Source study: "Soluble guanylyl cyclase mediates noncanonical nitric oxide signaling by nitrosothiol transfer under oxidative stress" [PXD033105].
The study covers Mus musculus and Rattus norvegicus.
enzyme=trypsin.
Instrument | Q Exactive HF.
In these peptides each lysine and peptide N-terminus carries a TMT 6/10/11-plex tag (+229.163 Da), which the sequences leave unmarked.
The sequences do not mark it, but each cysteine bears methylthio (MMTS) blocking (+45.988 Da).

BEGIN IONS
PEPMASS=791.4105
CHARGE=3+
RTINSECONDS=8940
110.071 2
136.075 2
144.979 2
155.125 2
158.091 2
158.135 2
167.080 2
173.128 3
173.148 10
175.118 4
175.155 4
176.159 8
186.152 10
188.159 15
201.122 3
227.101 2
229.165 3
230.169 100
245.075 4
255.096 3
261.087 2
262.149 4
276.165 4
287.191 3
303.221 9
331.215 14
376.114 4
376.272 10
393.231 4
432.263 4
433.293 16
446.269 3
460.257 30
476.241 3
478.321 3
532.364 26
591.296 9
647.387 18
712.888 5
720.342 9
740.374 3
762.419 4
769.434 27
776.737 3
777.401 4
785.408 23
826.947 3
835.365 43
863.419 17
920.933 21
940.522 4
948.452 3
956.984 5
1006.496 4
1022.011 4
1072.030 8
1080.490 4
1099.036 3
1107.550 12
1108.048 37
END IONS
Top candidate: TEMEDLMSSKDDVGK
Probability: 99%
Modifications: only the fixed ones; Elemental formula: C91[13C]12H173N20[15N]3O35S2; Precursor error: -5.2 ppm; Intensity explained: 68%; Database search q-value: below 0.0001; Measured neutral mass: 2371.210 Da; Stretches of unproven order: M7-K10
Explained peaks: y1+ (376.272), y2+ (433.293), y3+ (532.364), y4+ (647.387), y5+ (762.419), y9++ (712.888), y10++ (769.434), y11++ (826.947), y13++ (956.984), b1+ (331.215), b2+ (460.257), b3+ (591.296), b4+ (720.342), b5+ (835.365), b6+ (948.452), b11++ (863.419), b12++ (920.933), a1+ (303.221), a2+ (432.263), p-H2O+++ (785.408), int ED (245.075), int EM (261.087), int MED (376.114), tag ion (230.169)